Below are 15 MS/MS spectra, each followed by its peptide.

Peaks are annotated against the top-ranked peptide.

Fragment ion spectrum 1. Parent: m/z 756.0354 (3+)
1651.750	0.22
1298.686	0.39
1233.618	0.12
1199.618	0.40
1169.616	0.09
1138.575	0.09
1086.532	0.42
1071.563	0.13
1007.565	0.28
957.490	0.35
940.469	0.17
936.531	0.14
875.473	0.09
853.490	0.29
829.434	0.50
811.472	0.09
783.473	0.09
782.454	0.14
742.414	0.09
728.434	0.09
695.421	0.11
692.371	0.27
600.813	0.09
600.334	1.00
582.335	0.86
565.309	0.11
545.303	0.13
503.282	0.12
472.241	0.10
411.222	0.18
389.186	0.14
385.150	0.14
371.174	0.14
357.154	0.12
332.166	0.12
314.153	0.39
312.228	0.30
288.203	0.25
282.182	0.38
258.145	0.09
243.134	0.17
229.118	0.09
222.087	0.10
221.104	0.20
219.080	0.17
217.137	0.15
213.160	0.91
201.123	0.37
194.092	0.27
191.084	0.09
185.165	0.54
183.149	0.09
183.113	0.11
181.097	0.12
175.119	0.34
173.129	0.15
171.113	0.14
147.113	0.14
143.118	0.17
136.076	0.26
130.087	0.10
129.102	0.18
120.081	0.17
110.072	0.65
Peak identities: y1 +K 147.113, y5 503.282, y6 +P 600.334, y7 +K 728.434, y8 +M[Oxidation] 875.473, y12 1233.618, y16 1651.750, b2 +IS 201.123, b3 +M 332.166, y1-H2O 129.102, y1-NH3 130.087, y6-H2O 582.335, y8-CH4SO 811.472, y10-H2O 1071.563, y12-CH4SO 1169.616, b2-H2O 183.113, b3-H2O 314.153, a2 173.129, int(GIS) 258.145, int(SMLG) 389.186
Assignment: ISMLGISTDDGSDVM[Oxidation]KPPTGTK 0.90
Error: -1.1 ppm
Share of listed intensity explained: 31%
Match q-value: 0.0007
Residues the ladder does not order: I1-S2, L4-I6, S7-D10, G11-V14, P18-T21

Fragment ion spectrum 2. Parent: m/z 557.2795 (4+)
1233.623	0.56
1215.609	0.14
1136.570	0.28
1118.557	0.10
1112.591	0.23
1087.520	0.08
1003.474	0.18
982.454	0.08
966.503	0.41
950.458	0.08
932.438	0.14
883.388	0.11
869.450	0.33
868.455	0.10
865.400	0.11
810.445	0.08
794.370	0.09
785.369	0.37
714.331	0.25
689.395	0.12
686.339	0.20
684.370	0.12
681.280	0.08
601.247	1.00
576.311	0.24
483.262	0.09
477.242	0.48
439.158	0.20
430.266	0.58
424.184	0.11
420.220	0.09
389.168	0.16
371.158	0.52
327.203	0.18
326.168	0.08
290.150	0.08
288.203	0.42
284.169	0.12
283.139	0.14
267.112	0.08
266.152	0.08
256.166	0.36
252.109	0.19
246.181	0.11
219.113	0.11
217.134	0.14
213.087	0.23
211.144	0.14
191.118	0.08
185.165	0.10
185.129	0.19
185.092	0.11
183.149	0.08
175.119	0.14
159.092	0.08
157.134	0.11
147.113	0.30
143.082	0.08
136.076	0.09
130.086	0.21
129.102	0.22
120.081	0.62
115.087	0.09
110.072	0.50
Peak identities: y1 +K 147.113, y2 +V 246.181, y4 +PS 430.266, b2 +HN 252.109, b3 +H 389.168, b5 +PD 601.247, b6 +I 714.331, b7 +A 785.369, b8 +F 932.438, b9 +A 1003.474, y1-H2O 129.102, y1-NH3 130.086, b3-H2O 371.158, b18-NH3++ 982.454, a6 686.339, int(AFA) 290.150, int(PDI) 326.168, int(HDAD) 439.158, imm H 110.072, imm F 120.081
Assignment: HNHPDIAFALLEHDADPSVK 0.99
Error: +1.1 ppm
Share of listed intensity explained: 46%
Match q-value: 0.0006
Residues the ladder does not order: H1-N2, P4-D5, L10-D16, P17-S18

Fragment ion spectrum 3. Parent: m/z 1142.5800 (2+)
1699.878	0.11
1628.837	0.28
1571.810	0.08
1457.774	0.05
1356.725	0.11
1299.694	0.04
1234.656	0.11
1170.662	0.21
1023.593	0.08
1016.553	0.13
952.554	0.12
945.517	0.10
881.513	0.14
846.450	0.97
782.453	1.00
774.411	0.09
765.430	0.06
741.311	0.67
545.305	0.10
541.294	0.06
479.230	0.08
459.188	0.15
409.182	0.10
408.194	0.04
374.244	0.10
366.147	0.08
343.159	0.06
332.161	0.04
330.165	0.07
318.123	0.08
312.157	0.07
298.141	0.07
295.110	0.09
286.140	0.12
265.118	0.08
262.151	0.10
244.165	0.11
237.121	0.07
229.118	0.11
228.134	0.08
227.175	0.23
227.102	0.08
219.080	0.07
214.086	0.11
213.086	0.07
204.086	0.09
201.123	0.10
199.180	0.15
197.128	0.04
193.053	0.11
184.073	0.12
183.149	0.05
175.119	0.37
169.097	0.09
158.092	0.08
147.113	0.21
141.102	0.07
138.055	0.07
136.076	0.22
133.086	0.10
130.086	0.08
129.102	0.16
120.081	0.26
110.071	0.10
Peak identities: y1 +R 175.119, y2 +S 262.151, y3 +M[Oxidation] 409.182, y7 846.450, y8 +V 945.517, y9 +A 1016.553, y11 +FA 1234.656, b2 +IL 227.175, b3 +F 374.244, y1-NH3 158.092, y7-CH4SO 782.453, y8-CH4SO 881.513, y9-CH4SO 952.554, y10-CH4SO 1023.593, y11-CH4SO 1170.662, y12-CH4SO 1299.694, y13-CH4SO 1356.725, y14-CH4SO 1457.774, y16-CH4SO 1571.810, y17-CH4SO 1628.837, y18-CH4SO 1699.878, a2 199.180, int(FM[Oxidation]A) 366.147, int(LFM[Oxidation]) 408.194, int(LFM[Oxidation]A) 479.230, imm F 120.081
Assignment: ILFM[Oxidation]AGGGTGEFAAVPLNLM[Oxidation]SR 0.90
Error: +2.8 ppm
Share of listed intensity explained: 56%
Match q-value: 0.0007
Residues the ladder does not order: M4-E11, F12-A13, P16-L19

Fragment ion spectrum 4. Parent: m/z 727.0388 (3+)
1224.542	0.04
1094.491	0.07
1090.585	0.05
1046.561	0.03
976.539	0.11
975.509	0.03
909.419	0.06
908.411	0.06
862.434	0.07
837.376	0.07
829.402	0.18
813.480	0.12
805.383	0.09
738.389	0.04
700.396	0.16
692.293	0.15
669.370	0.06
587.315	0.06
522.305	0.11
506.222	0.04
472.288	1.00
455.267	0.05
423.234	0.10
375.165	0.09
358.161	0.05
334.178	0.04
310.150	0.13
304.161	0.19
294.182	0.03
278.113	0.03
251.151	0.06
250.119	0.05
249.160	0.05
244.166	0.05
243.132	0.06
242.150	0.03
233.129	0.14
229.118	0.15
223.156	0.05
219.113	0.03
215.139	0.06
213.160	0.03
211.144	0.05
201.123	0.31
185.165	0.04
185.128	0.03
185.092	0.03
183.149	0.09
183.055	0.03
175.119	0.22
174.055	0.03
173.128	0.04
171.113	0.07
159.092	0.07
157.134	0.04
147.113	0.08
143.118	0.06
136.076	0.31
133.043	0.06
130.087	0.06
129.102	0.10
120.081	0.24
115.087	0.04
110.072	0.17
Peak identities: y1 +R 175.119, y4 +PSI 472.288, y5 +D 587.315, y6 +I 700.396, y7 +L 813.480, y8 +Y 976.539, y9 +N 1090.585, b3 +TAH 310.150, b4 +I 423.234, b5 +V 522.305, b6 +F 669.370, b7 +C[Carbamidomethyl] 829.402, int(SI-CO) 173.128, int(PS) 185.092, int(IV-CO) 185.165, int(SI) 201.123, int(IV) 213.160, int(HI-CO) 223.156, int(ID) 229.118, int(YN-CO) 250.119, int(HI) 251.151, int(YN) 278.113, int(PYN) 375.165, imm H 110.072, imm F 120.081, imm C(cam) 133.043, imm Y 136.076
Assignment: TAHIVFC[Carbamidomethyl]PYNYLIDPSIR 0.99
Error: +0.6 ppm
Share of listed intensity explained: 63%
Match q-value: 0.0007
Residues the ladder does not order: T1-H3, P8-Y9, P15-I17

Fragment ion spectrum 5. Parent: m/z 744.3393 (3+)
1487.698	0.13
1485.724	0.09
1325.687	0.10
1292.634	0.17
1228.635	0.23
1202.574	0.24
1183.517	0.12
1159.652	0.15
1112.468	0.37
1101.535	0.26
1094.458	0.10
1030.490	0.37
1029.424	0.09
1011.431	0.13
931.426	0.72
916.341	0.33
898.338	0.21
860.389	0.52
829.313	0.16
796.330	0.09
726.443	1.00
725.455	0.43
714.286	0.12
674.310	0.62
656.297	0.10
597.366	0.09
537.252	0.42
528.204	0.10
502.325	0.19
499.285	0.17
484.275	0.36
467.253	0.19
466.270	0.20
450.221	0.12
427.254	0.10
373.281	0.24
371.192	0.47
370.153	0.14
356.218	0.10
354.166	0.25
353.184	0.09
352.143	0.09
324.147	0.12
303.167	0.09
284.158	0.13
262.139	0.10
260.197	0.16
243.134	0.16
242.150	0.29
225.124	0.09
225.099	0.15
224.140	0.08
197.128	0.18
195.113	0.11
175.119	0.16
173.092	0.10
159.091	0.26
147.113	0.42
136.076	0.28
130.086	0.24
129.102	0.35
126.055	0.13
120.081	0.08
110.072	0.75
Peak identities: y1 +K 147.113, y2 +D 262.139, y4 +TS 450.221, y5 +S 537.252, y6 +H 674.310, y7 +W 860.389, y8 +A 931.426, y9 +V 1030.490, y10 +A 1101.535, y11 +T 1202.574, b3 +MTH 370.153, b6 +SQE 714.286, b7 +D 829.313, b8 +S 916.341, b9 +L 1029.424, y1-H2O 129.102, y1-NH3 130.086, y6-H2O 656.297, b3-H2O 352.143, b8-H2O 898.338, b9-H2O 1011.431, b10-H2O 1112.468, b11-H2O 1183.517, int(TA) 173.092, int(HS) 225.099, int(AVA) 242.150, int(WH) 324.147, imm H 110.072, imm W 159.091
Assignment: MTHSQEDSLTAVAWHSTSDK 0.99
Error: +0.0 ppm
Share of listed intensity explained: 54%
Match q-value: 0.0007
Residues the ladder does not order: M1-H3, S4-E6, T17-S18

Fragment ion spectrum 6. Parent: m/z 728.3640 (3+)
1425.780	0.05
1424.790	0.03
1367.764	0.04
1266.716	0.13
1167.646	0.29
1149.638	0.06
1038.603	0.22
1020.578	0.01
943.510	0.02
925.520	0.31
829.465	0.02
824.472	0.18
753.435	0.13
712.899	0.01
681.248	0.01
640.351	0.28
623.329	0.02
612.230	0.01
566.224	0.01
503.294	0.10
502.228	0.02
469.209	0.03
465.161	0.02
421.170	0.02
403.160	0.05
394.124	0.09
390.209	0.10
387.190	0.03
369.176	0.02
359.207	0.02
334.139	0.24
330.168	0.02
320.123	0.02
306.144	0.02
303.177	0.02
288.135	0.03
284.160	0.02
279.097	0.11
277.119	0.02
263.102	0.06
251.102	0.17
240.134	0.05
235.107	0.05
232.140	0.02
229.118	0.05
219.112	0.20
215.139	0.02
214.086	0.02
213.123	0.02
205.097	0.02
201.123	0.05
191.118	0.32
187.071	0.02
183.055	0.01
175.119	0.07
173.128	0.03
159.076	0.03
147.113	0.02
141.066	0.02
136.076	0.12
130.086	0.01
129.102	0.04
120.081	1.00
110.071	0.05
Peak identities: y1 +R 175.119, y2 +Q 303.177, y3 +S 390.209, y4 +L 503.294, y5 +H 640.351, y6 +I 753.435, y7 +A 824.472, y8 +T 925.520, y9 +L 1038.603, y10 +E 1167.646, y11 +V 1266.716, y12 +T 1367.764, y13 +G 1424.790, y13++ 712.899, b2 +FA 219.112, b3 +D 334.139, b5 +YD 612.230, y5-NH3 623.329, y10-H2O 1149.638, a2 191.118, a3 306.144, int(GT-H2O) 141.066, int(GT) 159.076, int(TV-CO) 173.128, int(AD) 187.071, int(TV) 201.123, int(FG) 205.097, int(LT) 215.139, int(VE) 229.118, int(DF-CO) 235.107, int(DY-CO) 251.102, int(DF) 263.102, int(DY) 279.097, int(DFG) 320.123, int(TVE) 330.168, int(DYD) 394.124, int(DFGT) 421.170, int(ADYD) 465.161, imm H 110.071, imm F 120.081, imm Y 136.076
Assignment: FADYDFGTVELTAIHLSQR 0.99
Error: +0.3 ppm
Share of listed intensity explained: 90%
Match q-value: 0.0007
Residues the ladder does not order: F1-A2, Y4-D5

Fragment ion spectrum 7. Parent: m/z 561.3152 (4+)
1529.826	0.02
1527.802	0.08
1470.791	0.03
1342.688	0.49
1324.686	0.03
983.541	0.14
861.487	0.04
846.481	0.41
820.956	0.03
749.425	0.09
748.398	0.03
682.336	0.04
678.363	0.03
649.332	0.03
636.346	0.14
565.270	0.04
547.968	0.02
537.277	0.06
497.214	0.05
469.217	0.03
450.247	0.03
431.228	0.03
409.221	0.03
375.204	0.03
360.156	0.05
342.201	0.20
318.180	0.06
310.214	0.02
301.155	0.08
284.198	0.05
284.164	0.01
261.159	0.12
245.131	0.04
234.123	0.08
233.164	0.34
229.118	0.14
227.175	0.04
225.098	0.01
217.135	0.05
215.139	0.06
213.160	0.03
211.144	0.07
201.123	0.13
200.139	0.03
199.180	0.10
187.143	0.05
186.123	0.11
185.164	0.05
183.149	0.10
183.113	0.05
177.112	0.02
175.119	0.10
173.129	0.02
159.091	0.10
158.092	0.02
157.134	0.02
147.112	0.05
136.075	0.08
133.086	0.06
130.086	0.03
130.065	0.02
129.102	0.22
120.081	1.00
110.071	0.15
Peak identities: y1 +R 175.119, y3 +AY 409.221, y4 +Q 537.277, y5 +V 636.346, y6 +L 749.425, y7 +P 846.481, y8 +H 983.541, y11 +PFD 1342.688, y12 +K 1470.791, y13 +G 1527.802, b2 +FL 261.159, y1-NH3 158.092, y11-H2O 1324.686, a2 233.164, int(PL-CO) 183.149, int(LV-CO) 185.164, int(GK) 186.123, int(LL-CO) 199.180, int(LD-CO) 201.123, int(PL) 211.144, int(LV) 213.160, int(LL) 227.175, int(LD) 229.118, int(LLG) 284.198, int(PLV) 310.214, int(LLD) 342.201, int(PFD) 360.156, int(PFDH) 497.214, imm H 110.071, imm F 120.081, imm Y 136.075
Assignment: FLLDLLGKPFDHPLVQAYR 0.99
Error: +0.3 ppm
Share of listed intensity explained: 75%
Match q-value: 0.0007
Residues the ladder does not order: F1-L2, L3-L6, P9-D11, A17-Y18

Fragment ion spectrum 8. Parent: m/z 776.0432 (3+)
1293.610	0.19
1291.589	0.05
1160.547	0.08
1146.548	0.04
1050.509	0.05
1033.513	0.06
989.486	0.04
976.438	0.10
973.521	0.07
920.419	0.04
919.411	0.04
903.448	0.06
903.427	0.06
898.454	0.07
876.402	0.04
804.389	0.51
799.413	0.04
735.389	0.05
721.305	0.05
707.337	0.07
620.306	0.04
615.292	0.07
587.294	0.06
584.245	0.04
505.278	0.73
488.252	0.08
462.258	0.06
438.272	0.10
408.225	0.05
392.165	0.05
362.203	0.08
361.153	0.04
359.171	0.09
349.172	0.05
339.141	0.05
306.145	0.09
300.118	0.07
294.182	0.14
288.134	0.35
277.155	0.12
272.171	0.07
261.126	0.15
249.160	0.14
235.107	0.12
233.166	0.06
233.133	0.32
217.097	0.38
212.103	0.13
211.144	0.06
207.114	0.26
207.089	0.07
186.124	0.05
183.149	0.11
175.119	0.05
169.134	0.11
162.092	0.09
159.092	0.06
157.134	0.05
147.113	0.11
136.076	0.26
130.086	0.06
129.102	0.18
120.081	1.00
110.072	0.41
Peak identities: y1 +K 147.113, y2 +F 294.182, y3 +N 408.225, y4 +P 505.278, y5 +D 620.306, y6 +S 707.337, y7 +P 804.389, y8 +D 919.411, y10 +NI 1146.548, y11 +F 1293.610, b2 +FS 235.107, b3 +A 306.145, b8 920.419, b9 +L 1033.513, y1-H2O 129.102, y1-NH3 130.086, y2-NH3 277.155, y4-NH3 488.252, b2-H2O 217.097, b3-H2O 288.134, a2 207.114, int(PN) 212.103, int(DPS) 300.118, int(NSH) 339.141, int(PNF) 359.171, imm H 110.072, imm F 120.081, imm Y 136.076
Assignment: FSALYNSHLFNIDPSDPNFK 0.99
Error: +0.5 ppm
Share of listed intensity explained: 68%
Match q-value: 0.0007
Residues the ladder does not order: F1-S2, L4-H8, N11-I12

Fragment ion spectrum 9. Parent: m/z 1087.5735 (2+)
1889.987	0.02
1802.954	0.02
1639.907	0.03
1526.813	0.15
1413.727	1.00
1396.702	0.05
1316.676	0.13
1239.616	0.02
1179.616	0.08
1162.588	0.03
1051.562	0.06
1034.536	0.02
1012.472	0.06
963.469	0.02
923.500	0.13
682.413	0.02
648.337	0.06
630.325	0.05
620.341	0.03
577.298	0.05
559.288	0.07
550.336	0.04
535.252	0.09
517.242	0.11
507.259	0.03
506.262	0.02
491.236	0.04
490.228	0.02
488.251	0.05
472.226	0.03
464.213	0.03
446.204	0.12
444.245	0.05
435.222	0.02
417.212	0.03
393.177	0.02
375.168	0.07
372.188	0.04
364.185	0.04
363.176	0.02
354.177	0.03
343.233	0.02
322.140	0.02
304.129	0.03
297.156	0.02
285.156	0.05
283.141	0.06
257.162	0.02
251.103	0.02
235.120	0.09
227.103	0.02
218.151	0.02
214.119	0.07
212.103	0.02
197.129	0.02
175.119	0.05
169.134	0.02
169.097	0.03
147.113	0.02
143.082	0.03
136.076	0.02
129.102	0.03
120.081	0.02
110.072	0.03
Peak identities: y1 +R 175.119, y4 +VLY 550.336, y7 +PFE 923.500, y8 +Q 1051.562, y9 +Q 1179.616, y10 +H 1316.676, y11 +P 1413.727, y12 +I 1526.813, y13 +I 1639.907, y14 +Y 1802.954, y15 +S 1889.987, b2 +AA 143.082, b3 +A 214.119, b4 +A 285.156, b5 +S 372.188, b6 +Y 535.252, b7 +I 648.337, y8-NH3 1034.536, y9-NH3 1162.588, y11-NH3 1396.702, b5-H2O 354.177, b6-H2O 517.242, b7-H2O 630.325, a4 257.162, a6 507.259, a7 620.341, int(PH) 235.120, int(SY) 251.103, int(ASY-H2O) 304.129, int(ASY) 322.140, int(PHQ) 363.176, int(SYI) 364.185, int(AASY) 393.177, int(ASYI) 435.222, int(PHQQ) 491.236, imm H 110.072, imm F 120.081, imm Y 136.076
Assignment: AAAASYIIPHQQPFEVLYR 0.99
Error: +0.2 ppm
Share of listed intensity explained: 75%
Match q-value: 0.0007
Residues the ladder does not order: P13-E15, V16-Y18

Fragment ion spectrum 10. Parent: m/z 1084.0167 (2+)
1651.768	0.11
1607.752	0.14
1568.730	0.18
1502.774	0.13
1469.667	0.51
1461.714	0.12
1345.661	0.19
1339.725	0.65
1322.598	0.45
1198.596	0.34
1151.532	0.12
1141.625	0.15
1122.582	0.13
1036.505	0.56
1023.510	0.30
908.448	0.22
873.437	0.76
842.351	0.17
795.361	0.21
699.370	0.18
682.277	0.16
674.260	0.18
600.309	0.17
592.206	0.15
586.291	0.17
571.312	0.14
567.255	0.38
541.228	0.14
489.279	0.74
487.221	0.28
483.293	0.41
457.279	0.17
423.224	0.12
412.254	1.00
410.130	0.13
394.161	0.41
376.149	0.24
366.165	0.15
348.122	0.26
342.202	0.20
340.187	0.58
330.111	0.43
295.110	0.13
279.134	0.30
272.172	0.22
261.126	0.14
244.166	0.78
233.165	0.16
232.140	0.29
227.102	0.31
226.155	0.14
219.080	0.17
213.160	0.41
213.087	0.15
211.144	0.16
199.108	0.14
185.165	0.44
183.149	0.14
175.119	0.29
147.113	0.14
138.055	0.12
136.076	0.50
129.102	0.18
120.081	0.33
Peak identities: y1 +K 147.113, y2 +P 244.166, y4 +PA 412.254, y5 +A 483.293, y7 +SE 699.370, y9 +SS 873.437, y12 +LPD 1198.596, y13 +F 1345.661, y15 +FD 1607.752, b2 +LV 213.160, b3 +E 342.202, y1-H2O 129.102, y2-H2O 226.155, a2 185.165, int(EAM[Oxidation]-H2O) 330.111, int(EAM[Oxidation]) 348.122, imm F 120.081
Assignment: LVEAM[Oxidation]FDFLPDSSSEAPAPK 0.99
Error: -0.1 ppm
Share of listed intensity explained: 35%
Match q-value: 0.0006
Residues the ladder does not order: L1-V2, A4-M5, F6-D7, L9-D11, S14-E15, P17-A18

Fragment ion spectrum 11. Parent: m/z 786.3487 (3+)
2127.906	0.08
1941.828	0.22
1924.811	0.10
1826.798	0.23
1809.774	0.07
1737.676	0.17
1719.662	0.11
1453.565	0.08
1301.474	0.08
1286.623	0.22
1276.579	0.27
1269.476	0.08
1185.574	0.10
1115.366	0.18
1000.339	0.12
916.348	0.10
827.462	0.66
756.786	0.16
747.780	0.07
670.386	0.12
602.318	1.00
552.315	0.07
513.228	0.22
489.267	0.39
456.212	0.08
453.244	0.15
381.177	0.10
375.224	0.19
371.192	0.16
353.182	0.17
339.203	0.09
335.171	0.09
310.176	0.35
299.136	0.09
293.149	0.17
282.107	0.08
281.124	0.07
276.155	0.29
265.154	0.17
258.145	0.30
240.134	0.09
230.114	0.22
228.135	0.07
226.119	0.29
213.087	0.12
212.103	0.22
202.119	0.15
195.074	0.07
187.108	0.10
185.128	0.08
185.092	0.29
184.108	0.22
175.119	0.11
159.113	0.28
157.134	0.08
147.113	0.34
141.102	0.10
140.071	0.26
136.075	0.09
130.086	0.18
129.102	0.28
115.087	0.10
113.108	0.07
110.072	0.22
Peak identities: y1 +K 147.113, y2 +E 276.155, y3 +V 375.224, y4 +N 489.267, y7 +PQI 827.462, y10 +DNE 1185.574, y11 +T 1286.623, y16 1826.798, y17 +D 1941.828, b2 +QT 230.114, y1-H2O 129.102, y1-NH3 130.086, y2-H2O 258.145, y16-NH3 1809.774, y17-NH3 1924.811, b2-H2O 212.103, b2-NH3 213.087, b3-H2O 299.136, b5-H2O 513.228, b9-H2O 916.348, b12-H2O 1269.476, b14-H2O++ 756.786, b16-H2O 1737.676, a2 202.119, int(SV-CO) 159.113, int(SV) 187.108, int(PQ) 226.119, int(IN) 228.135, int(PQI) 339.203, int(PQIN) 453.244, int(PQINV) 552.315, imm H 110.072
Assignment: QTSVDGEC[Carbamidomethyl]GHTDNEPQINVEK 0.99
Error: +0.2 ppm
Share of listed intensity explained: 55%
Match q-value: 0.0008
Residues the ladder does not order: Q1-T2, S3-V4, G6-H10, D12-E14, P15-I17

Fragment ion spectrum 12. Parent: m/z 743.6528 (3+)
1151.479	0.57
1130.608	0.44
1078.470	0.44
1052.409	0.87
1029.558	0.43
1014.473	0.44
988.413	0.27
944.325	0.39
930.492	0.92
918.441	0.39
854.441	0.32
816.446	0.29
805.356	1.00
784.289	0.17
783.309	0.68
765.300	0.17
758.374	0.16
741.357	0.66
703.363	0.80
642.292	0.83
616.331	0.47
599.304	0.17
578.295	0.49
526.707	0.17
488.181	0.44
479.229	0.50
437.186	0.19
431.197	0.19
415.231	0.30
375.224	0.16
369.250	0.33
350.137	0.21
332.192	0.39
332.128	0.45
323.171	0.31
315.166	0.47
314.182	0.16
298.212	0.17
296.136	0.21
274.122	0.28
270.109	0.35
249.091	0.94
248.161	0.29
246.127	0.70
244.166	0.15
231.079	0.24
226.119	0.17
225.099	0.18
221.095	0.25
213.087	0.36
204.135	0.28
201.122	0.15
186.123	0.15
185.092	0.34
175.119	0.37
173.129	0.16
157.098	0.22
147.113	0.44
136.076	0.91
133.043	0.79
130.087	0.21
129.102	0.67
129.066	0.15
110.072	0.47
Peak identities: y1 +K 147.113, y2 +G 204.135, y3 +Q 332.192, y4 +M[Oxidation] 479.229, y5 +Y 642.292, y6 +Y 805.356, y7 +L 918.441, y8 +C[Carbamidomethyl] 1078.470, b3 +GTH 296.136, b7 783.309, b10 +PDG 1052.409, b10++ 526.707, b11 +V 1151.479, y1-H2O 129.102, y1-NH3 130.087, y2-H2O 186.123, y3-H2O 314.182, y3-NH3 315.166, y4-CH4SO 415.231, y5-CH4SO 578.295, y6-CH4SO 741.357, y7-CH4SO 854.441, y8-CH4SO 1014.473, b7-H2O 765.300, b10-CH4SO 988.413, int(PDG) 270.109, int(C[Carbamidomethyl]LY) 437.186, int(PM[Oxidation]QD) 488.181, imm H 110.072, imm C(cam) 133.043, imm Y 136.076
Assignment: GTHPM[Oxidation]QDPDGVC[Carbamidomethyl]LYYM[Oxidation]QGK 0.99
Error: +1.3 ppm
Share of listed intensity explained: 56%
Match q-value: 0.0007
Residues the ladder does not order: G1-H3, P4-D7, P8-G10

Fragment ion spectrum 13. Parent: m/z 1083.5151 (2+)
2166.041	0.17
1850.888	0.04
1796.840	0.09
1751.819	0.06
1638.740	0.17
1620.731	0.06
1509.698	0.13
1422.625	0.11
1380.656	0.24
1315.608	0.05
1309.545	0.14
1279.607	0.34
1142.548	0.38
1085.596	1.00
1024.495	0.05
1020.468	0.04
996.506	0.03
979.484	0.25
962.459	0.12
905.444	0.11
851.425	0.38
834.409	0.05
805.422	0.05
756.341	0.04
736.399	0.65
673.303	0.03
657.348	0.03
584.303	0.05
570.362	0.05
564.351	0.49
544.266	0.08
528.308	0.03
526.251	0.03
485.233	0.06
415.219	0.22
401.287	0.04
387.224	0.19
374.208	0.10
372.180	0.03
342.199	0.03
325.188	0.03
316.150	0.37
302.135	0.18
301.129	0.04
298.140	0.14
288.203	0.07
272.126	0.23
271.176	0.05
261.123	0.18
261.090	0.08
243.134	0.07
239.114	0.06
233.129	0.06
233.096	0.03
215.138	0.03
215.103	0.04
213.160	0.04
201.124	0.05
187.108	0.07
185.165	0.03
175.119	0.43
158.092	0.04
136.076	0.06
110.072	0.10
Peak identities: y1 +R 175.119, y9 905.444, y10 +D 1020.468, y12 +C[Carbamidomethyl]E 1309.545, y13 +I 1422.625, b3 +GDV 272.126, y1-NH3 158.092, imm Y 136.076
Assignment: GDVVPYIIC[Carbamidomethyl]EDGTANSATQR 0.90
Error: +4.5 ppm
Share of listed intensity explained: 13%
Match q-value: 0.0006
Residues the ladder does not order: G1-V3, V4-I7, C9-E10, G12-Q19

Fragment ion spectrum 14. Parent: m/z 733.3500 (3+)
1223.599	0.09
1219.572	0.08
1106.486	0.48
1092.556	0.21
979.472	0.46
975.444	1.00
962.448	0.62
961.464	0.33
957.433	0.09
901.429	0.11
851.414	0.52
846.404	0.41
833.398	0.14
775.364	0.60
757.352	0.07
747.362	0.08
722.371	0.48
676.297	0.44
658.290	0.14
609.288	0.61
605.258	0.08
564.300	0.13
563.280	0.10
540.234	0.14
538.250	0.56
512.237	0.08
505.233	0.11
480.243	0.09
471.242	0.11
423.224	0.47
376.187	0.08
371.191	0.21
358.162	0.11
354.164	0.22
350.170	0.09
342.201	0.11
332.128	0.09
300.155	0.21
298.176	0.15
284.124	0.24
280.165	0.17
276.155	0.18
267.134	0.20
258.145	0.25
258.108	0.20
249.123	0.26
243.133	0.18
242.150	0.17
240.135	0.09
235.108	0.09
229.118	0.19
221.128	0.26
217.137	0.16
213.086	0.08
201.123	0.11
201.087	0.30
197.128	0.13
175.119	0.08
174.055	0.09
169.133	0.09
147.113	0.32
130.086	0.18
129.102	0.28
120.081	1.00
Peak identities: y1 +K 147.113, y2 +E 276.155, y3 +F 423.224, y4 +D 538.250, y5 +A 609.288, y6 +L 722.371, y7 +E 851.414, y8 +Q 979.472, y9 +I 1092.556, y10 +M 1223.599, b2 +KE 258.145, b5 +DMT 605.258, b6 +A 676.297, b7 +V 775.364, b8 +A 846.404, b9 +E 975.444, b10 +M 1106.486, b11 +I 1219.572, y1-H2O 129.102, y1-NH3 130.086, y7-H2O 833.398, y8-H2O 961.464, y8-NH3 962.448, b2-H2O 240.135, b6-H2O 658.290, b7-H2O 757.352, b9-H2O 957.433, int(AE) 201.087, int(IQ) 242.150, int(EL) 243.133, int(QE) 258.108, int(VAE) 300.155, int(AEM) 332.128, int(IQE) 371.191, imm F 120.081
Assignment: KEDMTAVAEMIQELADFEK 0.99
Error: -0.0 ppm
Share of listed intensity explained: 75%
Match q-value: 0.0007
Residues the ladder does not order: K1-E2, D3-T5

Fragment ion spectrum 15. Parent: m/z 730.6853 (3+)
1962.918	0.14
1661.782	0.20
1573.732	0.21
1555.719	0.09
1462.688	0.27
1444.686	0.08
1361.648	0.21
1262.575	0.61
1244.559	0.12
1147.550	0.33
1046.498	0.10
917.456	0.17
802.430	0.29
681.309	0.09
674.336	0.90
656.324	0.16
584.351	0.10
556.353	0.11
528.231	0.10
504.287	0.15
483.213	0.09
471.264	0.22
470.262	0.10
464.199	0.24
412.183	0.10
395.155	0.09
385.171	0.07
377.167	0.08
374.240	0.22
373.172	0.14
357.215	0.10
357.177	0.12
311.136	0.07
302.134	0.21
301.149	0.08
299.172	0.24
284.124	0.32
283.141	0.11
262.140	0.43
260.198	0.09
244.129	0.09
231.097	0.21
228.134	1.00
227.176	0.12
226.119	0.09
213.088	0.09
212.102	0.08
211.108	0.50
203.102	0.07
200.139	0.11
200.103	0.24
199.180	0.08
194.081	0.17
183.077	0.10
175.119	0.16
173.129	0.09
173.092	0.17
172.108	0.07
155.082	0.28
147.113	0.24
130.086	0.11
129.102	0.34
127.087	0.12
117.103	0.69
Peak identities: y1 +K 147.113, y2 +D 262.140, y3 +D 377.167, y4 +S 464.199, y6 +PL 674.336, y7 +K 802.430, y8 +D 917.456, y9 +E 1046.498, y10 +T 1147.550, y11 +D 1262.575, y12 +V 1361.648, y13 +T 1462.688, y15 +AQ 1661.782, y18 +ATE 1962.918, b2 +VQ 228.134, b3 +A 299.172, y1-H2O 129.102, y1-NH3 130.086, y2-H2O 244.129, y6-H2O 656.324, y11-H2O 1244.559, y13-H2O 1444.686, y14-NH3 1573.732, b2-NH3 211.108, a2 200.139, int(AT-H2O) 155.082, int(QA-CO) 172.108, int(AT) 173.092, int(QA) 200.103, int(TE-CO) 203.102, int(TE-H2O) 213.088, int(TE) 231.097, int(QAT-H2O) 283.141, int(ATE-H2O) 284.124, int(QAT) 301.149, int(ATE) 302.134, int(EDK) 373.172, int(PLSDD) 528.231
Assignment: VQATEAQTVDTEDKPLSDDK 0.99
Error: +0.2 ppm
Share of listed intensity explained: 73%
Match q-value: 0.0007
Residues the ladder does not order: V1-Q2, T4-E5, A6-Q7, P15-L16

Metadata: Species listed for the study: Spodoptera frugiperda and Trichoplusia ni. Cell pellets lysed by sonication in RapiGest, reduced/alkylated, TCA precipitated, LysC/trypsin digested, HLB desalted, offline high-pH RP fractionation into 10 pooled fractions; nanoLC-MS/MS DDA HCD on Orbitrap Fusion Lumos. The protein sample was treated with trypsin for digestion. Note that fragments of known charge are reported as if singly charged.